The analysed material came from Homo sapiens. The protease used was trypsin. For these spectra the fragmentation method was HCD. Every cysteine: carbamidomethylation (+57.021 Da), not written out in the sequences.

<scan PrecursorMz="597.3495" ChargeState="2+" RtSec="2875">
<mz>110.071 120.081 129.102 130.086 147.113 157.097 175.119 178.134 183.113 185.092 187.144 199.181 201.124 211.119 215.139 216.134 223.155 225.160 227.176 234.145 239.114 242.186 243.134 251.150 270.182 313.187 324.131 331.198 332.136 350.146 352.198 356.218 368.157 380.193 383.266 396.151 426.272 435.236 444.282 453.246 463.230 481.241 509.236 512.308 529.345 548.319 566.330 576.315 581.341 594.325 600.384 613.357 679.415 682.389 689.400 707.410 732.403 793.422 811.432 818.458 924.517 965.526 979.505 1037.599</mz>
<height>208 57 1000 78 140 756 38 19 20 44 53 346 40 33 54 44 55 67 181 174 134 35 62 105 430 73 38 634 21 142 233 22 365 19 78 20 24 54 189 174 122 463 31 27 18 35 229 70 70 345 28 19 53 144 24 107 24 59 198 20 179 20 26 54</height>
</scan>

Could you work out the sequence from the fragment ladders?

From precursor m/z 597.3495 and charge 2+, the neutral mass comes to 1192.684 Da.

Start at 19.018 (water plus a proton) and follow the y series from the C-terminus:
y1 147.113: +128.095 = K
y2 234.145: +87.032 = S
y3 331.198: +97.053 = P
y4 444.282: +113.084 = L/I
y5 581.341: +137.059 = H
y6 682.389: +101.048 = T
y7 811.432: +129.043 = E
y8 924.517: +113.085 = L/I
y9 1037.599: +113.082 = L/I
Last y -> MH+ (whole peptide): 156.09 = a gap that may be R, or G + V (this step gives no order)

From the N-terminus, the b series, with one proton (1.007) as its origin:
b? 157.097: +156.090 = a gap that may be R, or G + V (this step gives no order)
b? 270.182: +113.085 = L/I
b? 383.266: +113.084 = L/I
b? 512.308: +129.042 = E
b? 613.357: +101.049 = T

Together the steps give {156.090}LLETHLPSK, with each open stretch written as its mass. L = Leu or Ile.

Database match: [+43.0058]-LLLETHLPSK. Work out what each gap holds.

[+43.0058]-L weighs 156.090, for the gap of 156.090.
Calculated mass 1192.682 Da; observed 1192.684 Da.

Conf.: firm
Peaks accounted for:
y1 147.113
y2 234.145
y3 331.198
y4 444.282
y5 581.341
y6 682.389
y7 811.432
y8 924.517
y9 1037.599
b1 157.097
b2 270.182
b3 383.266
b4 512.308
b5 613.357
y1-17 130.086
y2-18 216.134
y3-18 313.187
y4-18 426.272
y7-18 793.422
b6-18 732.403
a1 129.102
a2 242.186
internal-PS 185.092
internal-LL-28 199.181
internal-TH-28 211.119
internal-LE-28 215.139
internal-HL-28 223.155
internal-LL 227.176
internal-TH 239.114
internal-LE 243.134
internal-HL 251.150
internal-ETH-18 350.146
internal-THL 352.198
internal-LLE 356.218
internal-ETH 368.157
internal-HLPS 435.236
internal-LETH 481.241
immonium H 110.071